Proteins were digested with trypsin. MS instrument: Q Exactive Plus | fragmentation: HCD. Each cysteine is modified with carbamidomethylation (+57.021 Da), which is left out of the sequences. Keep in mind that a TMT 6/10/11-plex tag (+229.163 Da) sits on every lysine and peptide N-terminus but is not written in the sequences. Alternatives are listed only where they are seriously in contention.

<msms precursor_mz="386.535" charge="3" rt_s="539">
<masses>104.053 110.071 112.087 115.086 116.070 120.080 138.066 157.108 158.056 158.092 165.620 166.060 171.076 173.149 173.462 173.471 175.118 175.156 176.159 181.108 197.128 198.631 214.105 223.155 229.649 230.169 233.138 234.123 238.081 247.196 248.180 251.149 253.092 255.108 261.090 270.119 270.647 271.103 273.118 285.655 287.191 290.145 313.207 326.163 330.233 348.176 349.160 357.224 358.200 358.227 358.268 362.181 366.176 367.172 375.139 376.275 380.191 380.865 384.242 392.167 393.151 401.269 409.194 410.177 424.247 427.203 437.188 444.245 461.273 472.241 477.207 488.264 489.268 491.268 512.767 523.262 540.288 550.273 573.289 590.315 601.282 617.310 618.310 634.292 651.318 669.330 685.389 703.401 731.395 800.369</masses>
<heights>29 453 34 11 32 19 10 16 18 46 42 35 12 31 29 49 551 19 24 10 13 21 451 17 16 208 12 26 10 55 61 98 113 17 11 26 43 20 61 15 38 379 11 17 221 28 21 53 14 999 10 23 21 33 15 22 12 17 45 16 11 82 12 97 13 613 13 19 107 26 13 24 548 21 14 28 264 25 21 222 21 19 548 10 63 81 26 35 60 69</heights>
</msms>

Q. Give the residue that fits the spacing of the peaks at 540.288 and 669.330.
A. The distance between the peaks is 129.042, which fits the residue mass of glutamate (E), 129.043.

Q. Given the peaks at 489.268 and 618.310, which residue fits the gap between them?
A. The spacing of 129.042 matches glutamate (E), whose residue mass is 129.043.

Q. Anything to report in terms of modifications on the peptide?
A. Negative.

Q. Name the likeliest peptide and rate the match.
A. QMELHDR, almost certain, 99%

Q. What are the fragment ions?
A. 104.053 -> immonium M | 110.071 -> immonium H | 112.087 -> immonium R-NH3 | 157.108 -> y1-H2O | 158.092 -> y1-NH3 | 175.118 -> y1 | 214.105 -> y3++ | 223.155 -> int. LH-CO | 230.169 -> intact tag | 251.149 -> int. LH | 253.092 -> int. HD | 261.090 -> int. ME | 270.647 -> y4++ | 273.118 -> y2-NH3 | 290.145 -> y2 | 326.163 -> y5-H2O++ | 330.233 -> a1 | 358.227 -> b1 | 362.181 -> int. ELH-H2O | 366.176 -> int. LHD | 380.191 -> int. ELH | 409.194 -> y3-H2O | 410.177 -> y3-NH3 | 427.203 -> y3 | 461.273 -> a2 | 472.241 -> b2-NH3 | 489.268 -> b2 | 523.262 -> y4-NH3 | 540.288 -> y4 | 590.315 -> a3 | 601.282 -> b3-NH3 | 618.310 -> b3 | 651.318 -> y5-H2O | 669.330 -> y5 | 703.401 -> a4 | 731.395 -> b4 | 800.369 -> y6

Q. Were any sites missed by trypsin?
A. None.

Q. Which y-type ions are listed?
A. y1, y2, y3, y4, y5 and y6.

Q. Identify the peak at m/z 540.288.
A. m/z 540.288: y4, the last 4 residues (LHDR), charge 1+.

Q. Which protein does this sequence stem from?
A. Peroxisomal targeting signal receptor (CTHT_0008970, G0S072, Chaetomium thermophilum), residues 214 to 220.